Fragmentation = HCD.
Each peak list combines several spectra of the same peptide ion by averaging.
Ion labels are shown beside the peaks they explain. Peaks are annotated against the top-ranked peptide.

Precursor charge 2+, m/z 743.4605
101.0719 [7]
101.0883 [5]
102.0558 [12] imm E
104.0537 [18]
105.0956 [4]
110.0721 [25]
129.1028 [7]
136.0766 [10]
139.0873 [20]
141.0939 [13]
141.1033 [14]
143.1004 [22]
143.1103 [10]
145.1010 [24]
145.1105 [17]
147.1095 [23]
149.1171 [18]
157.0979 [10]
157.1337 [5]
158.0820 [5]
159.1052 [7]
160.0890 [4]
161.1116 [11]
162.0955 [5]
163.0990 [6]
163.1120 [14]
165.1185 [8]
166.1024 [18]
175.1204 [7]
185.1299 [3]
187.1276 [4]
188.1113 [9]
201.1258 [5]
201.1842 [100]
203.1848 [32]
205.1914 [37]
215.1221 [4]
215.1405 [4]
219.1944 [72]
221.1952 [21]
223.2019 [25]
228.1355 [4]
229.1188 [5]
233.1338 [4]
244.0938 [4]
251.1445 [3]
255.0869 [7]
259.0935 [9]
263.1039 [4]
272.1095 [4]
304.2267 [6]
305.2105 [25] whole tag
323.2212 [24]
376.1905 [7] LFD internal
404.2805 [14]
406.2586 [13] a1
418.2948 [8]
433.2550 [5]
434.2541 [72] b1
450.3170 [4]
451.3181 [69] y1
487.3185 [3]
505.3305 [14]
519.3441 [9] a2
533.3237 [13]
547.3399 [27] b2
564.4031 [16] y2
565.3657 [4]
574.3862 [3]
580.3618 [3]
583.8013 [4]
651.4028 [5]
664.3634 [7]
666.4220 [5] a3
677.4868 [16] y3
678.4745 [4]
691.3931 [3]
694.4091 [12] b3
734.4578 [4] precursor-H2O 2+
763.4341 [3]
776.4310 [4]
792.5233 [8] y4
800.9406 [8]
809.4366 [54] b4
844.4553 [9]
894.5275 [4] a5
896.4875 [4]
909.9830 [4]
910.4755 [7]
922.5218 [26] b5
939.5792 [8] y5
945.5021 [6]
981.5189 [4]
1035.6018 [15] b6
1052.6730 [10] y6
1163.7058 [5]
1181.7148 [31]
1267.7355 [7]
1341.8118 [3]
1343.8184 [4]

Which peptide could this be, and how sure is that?
- [iTRAQ8plex]-ELFDLIK[iTRAQ8plex] (0.99)

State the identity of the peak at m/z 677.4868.
The peak at m/z 677.4868 is assigned to y3, which represents the last 3 residues (LIK), charge 1+.

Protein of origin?
Imidazole glycerol phosphate synthase subunit HisH (hisH, P60595), residues 61 to 67.